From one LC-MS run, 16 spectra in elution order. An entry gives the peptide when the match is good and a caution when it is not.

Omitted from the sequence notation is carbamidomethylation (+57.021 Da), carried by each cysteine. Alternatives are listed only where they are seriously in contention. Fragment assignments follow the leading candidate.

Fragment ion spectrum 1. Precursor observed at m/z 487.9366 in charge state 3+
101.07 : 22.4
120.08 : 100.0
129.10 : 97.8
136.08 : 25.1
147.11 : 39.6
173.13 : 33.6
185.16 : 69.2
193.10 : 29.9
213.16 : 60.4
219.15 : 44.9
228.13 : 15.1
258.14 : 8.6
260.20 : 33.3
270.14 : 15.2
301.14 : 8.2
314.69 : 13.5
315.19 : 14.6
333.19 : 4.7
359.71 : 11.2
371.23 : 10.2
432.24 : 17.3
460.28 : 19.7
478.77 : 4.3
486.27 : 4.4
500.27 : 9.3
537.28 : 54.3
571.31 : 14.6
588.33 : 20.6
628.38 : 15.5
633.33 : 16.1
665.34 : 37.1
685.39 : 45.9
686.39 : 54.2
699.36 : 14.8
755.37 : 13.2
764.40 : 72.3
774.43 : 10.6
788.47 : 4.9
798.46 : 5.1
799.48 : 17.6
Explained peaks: 147.11 -> y(1) +K, 260.20 -> y(2) +L, 460.28 -> y(4) +AE, 588.33 -> y(5) +Q, 633.33 -> b(5), 537.28 -> b(9)++, 129.10 -> y(1)-H2O, 371.23 -> y(3)-H2O, 571.31 -> y(5)-NH3, 699.36 -> y(6)-NH3, 486.27 -> b(4)-H2O, 219.15 -> a(2), 500.27 -> KEEL internal, 101.07 -> Imm-Q, 120.08 -> Imm-F
Best candidate: FVKEELQQAELK
Confidence: fairly confident, 95%
Explained intensity: 45%
Source protein: Prion-like-(Q/N-rich)-domain-bearing protein (pqn-27, O02238)

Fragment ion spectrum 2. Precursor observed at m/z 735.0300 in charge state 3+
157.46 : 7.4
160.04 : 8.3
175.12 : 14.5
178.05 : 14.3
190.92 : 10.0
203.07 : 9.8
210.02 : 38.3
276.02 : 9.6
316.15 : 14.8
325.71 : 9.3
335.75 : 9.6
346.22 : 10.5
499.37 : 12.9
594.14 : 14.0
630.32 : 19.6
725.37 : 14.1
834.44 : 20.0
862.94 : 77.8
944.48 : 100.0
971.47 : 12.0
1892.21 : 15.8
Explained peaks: 175.12 -> y(1) +R, 834.44 -> y(14)++, 862.94 -> y(15)++ +G, 944.48 -> y(16)++ +Y, 203.07 -> b(2) +SD, 316.15 -> b(3) +I, 725.37 -> y(12)-NH3++
Best candidate: SDIYGSNQRPFAVHEVIDR
Confidence: fairly confident, 90%
Explained intensity: 57%
Source protein: Alpha-amylase (C50B6.7, P91982)

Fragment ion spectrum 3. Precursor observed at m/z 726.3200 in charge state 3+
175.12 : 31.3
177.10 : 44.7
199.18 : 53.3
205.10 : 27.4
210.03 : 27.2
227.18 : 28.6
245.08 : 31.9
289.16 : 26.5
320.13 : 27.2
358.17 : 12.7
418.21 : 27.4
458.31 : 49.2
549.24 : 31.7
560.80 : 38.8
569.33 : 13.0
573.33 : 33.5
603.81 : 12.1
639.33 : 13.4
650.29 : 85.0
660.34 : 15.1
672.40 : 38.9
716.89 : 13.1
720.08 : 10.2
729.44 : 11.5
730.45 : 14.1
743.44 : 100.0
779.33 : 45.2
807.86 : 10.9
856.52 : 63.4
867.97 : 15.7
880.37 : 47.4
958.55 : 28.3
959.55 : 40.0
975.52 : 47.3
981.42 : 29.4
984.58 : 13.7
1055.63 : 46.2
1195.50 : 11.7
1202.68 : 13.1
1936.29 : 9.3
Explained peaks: nothing assigned
Best candidate: no confident match

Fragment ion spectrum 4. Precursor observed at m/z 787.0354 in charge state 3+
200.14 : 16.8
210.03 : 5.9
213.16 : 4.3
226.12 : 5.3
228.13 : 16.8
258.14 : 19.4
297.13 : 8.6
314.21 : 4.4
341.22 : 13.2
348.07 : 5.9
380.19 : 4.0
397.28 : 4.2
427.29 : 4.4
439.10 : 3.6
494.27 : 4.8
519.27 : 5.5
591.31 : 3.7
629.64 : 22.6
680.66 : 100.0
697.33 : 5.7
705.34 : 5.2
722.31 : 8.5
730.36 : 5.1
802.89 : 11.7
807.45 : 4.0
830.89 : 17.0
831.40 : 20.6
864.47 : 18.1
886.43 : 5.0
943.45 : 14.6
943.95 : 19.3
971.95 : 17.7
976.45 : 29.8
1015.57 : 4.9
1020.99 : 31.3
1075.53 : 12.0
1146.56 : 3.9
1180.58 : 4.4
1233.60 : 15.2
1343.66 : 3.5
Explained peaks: nothing assigned
Best candidate: unknown

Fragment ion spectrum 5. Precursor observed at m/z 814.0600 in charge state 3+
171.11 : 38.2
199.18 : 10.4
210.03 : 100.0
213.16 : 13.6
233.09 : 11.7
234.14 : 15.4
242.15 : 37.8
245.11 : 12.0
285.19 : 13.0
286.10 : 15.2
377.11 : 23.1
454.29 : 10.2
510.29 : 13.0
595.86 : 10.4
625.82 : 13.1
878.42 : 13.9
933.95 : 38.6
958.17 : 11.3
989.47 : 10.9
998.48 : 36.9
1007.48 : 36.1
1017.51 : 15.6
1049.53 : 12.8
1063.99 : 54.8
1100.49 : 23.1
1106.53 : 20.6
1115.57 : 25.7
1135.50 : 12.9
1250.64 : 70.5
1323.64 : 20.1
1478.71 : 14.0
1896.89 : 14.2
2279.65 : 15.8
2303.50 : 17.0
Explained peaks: nothing assigned
Best candidate: no confident match

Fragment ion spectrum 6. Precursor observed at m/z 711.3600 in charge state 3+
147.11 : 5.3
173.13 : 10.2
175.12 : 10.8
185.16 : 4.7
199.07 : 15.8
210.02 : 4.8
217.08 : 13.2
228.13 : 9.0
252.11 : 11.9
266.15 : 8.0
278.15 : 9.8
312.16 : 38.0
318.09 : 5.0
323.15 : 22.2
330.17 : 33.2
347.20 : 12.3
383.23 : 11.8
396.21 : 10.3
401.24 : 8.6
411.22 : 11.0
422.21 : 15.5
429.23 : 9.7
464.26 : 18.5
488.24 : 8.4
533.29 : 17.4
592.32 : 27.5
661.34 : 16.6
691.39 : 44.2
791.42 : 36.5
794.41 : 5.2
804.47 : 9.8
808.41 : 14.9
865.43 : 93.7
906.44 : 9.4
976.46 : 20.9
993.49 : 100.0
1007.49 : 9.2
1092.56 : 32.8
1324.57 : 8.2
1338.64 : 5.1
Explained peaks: nothing assigned
Best candidate: no reliable match
Some peaks fit a peptide that may have been co-isolated: ESLVQGFQWATR [z=2] - 175.12 -> y(1), 217.08 -> b(2), 330.17 -> b(3), 347.20 -> y(3), 429.23 -> b(4), 533.29 -> y(4), 661.34 -> y(5), 808.41 -> y(6), 865.43 -> y(7), 993.49 -> y(8), 1092.56 -> y(9)

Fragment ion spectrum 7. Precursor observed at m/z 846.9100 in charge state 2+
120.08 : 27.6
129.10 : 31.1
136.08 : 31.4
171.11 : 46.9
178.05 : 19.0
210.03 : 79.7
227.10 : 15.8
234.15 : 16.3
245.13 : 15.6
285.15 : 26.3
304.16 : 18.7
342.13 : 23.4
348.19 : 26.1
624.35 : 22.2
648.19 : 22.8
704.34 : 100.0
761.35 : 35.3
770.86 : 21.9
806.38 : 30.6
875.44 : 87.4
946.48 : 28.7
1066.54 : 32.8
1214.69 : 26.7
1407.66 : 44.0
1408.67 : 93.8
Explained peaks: nothing assigned
Best candidate: no reliable match

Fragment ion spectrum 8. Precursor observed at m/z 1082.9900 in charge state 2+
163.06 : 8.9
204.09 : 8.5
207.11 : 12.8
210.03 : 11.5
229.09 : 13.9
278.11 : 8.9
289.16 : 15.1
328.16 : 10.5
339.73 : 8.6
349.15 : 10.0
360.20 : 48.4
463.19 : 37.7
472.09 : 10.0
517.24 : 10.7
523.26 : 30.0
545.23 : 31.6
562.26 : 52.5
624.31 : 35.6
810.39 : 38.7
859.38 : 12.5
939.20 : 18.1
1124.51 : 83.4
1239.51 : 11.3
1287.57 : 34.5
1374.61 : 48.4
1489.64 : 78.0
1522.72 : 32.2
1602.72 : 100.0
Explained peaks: nothing assigned
Best candidate: no reliable match

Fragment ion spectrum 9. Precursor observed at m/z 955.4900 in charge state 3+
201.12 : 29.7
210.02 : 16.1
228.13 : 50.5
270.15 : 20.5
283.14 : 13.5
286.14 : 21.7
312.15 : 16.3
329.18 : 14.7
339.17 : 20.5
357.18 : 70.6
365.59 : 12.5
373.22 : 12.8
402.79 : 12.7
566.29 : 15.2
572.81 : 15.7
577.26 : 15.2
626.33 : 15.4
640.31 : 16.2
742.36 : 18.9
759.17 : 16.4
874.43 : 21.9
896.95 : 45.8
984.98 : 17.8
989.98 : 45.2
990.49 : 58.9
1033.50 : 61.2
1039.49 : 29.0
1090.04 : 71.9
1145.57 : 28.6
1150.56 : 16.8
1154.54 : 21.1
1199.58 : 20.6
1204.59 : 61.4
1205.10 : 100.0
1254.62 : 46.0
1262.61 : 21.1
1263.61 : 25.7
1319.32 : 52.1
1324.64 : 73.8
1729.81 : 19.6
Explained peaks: nothing assigned
Best candidate: not identified

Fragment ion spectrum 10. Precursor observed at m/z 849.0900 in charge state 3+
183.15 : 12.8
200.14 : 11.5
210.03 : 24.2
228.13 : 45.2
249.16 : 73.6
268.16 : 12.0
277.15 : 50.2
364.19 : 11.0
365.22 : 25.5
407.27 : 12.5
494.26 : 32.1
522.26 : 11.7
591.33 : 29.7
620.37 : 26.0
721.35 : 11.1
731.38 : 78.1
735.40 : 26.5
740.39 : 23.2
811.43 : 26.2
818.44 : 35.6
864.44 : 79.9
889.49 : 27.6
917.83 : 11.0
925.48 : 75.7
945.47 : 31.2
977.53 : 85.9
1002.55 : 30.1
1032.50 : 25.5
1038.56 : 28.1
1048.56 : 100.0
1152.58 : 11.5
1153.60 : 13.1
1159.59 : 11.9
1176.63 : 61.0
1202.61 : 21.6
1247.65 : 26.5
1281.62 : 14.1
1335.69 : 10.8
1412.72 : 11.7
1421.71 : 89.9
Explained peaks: nothing assigned
Best candidate: none found
Some peaks fit a peptide that may have been co-isolated: YLSSAQAIEDAAAFIK [z=2] - 277.15 -> b(2), 364.19 -> b(3), 407.27 -> y(3), 620.37 -> y(6), 721.35 -> b(7), 864.44 -> y(8), 977.53 -> y(9), 1048.56 -> y(10), 1176.63 -> y(11)

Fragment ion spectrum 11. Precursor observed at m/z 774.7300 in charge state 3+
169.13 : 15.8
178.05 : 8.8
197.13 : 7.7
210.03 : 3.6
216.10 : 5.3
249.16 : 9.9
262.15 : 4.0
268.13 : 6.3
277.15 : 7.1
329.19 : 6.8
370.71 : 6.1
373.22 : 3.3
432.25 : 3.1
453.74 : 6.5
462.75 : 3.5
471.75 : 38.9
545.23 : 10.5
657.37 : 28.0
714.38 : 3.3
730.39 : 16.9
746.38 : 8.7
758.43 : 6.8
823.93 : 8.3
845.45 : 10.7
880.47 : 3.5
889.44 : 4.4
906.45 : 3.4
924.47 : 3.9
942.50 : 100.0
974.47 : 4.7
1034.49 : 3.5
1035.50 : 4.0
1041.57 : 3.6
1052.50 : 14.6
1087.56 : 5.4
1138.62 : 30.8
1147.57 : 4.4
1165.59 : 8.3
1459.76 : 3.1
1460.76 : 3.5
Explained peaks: 714.38 -> y(6), 216.10 -> b(2) +NT, 329.19 -> b(3) +L, 657.37 -> b(7)
Best candidate: NTLLSGATDEQLVEHFSFVSK
Confidence: doubtful, 35%
Could also be: EATNFLWPFKLNNPTGGWTK as its M+1 isotope (doubtful, 25%)
The fragments do not clearly separate these candidates.

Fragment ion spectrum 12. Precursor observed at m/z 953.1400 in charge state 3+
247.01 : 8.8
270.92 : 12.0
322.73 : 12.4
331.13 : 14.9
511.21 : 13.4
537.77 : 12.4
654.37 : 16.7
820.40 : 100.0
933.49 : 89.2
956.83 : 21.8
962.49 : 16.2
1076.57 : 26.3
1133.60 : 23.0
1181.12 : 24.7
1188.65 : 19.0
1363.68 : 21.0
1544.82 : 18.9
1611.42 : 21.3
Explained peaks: 933.49 -> y(8), 820.40 -> b(7)
Best candidate: IFCGQLTEFTNSLAGEREAIEKGMR
Confidence: tentative, 45%
Could also be: DQDAFALAETHNPSLLSLLSMDQIAR as its M+1 isotope (doubtful, 20%)
The fragments do not clearly separate these candidates.

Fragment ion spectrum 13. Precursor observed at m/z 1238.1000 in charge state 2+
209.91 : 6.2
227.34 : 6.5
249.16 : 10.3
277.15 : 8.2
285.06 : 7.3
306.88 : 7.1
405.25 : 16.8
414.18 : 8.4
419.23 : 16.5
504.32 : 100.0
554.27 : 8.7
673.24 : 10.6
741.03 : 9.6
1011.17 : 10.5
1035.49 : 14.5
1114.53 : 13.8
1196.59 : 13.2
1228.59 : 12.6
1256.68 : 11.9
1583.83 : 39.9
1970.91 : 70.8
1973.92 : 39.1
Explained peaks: nothing assigned
Best candidate: not identified

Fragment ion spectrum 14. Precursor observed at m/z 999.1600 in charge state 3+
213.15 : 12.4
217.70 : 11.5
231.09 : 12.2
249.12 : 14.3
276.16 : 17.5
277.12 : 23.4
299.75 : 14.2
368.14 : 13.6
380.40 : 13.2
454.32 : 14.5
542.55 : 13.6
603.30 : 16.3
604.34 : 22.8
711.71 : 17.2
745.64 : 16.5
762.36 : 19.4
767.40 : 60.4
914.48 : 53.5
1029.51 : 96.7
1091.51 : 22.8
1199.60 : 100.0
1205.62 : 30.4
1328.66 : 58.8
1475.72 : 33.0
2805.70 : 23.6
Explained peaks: nothing assigned
Best candidate: unknown

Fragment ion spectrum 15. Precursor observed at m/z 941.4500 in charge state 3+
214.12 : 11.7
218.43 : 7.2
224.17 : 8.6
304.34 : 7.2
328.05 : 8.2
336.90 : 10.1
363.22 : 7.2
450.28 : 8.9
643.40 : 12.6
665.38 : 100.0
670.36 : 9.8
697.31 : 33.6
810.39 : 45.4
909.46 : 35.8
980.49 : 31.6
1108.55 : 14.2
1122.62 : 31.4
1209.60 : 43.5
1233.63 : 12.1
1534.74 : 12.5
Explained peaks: nothing assigned
Best candidate: no reliable match

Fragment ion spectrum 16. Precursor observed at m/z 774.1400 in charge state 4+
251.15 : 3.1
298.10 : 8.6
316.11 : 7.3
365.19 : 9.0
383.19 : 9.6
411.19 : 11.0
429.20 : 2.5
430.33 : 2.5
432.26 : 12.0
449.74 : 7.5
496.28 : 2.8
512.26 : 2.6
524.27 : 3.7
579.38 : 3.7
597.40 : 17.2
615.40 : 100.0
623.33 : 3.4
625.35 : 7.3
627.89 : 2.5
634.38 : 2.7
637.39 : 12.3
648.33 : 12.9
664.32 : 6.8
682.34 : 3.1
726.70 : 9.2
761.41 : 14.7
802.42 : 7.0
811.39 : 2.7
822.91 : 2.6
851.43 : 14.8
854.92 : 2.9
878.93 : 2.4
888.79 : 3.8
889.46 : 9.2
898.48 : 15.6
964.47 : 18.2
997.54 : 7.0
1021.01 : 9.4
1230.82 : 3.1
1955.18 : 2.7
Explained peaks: nothing assigned
Best candidate: unknown

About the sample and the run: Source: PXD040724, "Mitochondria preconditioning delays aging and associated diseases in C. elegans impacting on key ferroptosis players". Organism of origin: Caenorhabditis elegans. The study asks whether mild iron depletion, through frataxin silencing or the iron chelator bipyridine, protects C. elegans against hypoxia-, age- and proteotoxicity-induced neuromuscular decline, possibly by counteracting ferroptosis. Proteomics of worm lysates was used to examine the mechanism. Digested with trypsin. Measured on Q Exactive.